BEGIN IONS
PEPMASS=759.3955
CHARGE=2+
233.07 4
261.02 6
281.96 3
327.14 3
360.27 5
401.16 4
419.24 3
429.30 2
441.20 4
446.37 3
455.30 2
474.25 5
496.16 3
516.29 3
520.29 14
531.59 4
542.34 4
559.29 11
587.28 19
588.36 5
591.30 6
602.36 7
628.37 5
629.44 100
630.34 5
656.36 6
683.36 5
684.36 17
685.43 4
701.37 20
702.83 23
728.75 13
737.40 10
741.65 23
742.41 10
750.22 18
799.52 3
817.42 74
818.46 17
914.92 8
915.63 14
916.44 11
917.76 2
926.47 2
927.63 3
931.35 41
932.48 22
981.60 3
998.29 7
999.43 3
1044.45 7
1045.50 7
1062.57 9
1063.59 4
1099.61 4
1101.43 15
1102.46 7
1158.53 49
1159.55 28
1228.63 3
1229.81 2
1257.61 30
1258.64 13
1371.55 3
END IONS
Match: IFVGGLNPEATEE[+14.0157]K, probability 75%; or IFVGGLNPEATE[+14.0157]EK, probability 15%
The site of the modification is ambiguous.
Ions assigned (first sequence): 419.24 [y3], 520.29 [y4], 591.30 [y5], 817.42 [y7], 931.35 [y8], 1044.45 [y9], 1101.43 [y10], 1158.53 [y11], 1257.61 [y12], 629.44 [y12^2+], 702.83 [y13^2+], 261.02 [b2], 360.27 [b3], 474.25 [b5], 587.28 [b6], 701.37 [b7], 1099.61 [b11], 1228.63 [b12], 1371.55 [b13], 401.16 [y3-H2O], 683.36 [b7-H2O], 684.36 [b7-NH3], 981.60 [b10-NH3], 233.07 [a2], 446.37 [a5], 559.29 [a6], 750.22 [prec-H2O^2+], 588.36 [b6 13C], 685.43 [b7-NH3 13C], 818.46 [y7 13C], 932.48 [y8 13C], 1102.46 [y10 13C], 1159.55 [y11 13C], 1229.81 [b12 13C], 1258.64 [y12 13C]

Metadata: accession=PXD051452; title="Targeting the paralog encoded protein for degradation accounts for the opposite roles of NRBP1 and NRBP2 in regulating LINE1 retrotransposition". In terms of species, the sample is from Homo sapiens. The digesting enzyme was trypsin. Fragments were measured at unit resolution, so match them within 0.5 m/z.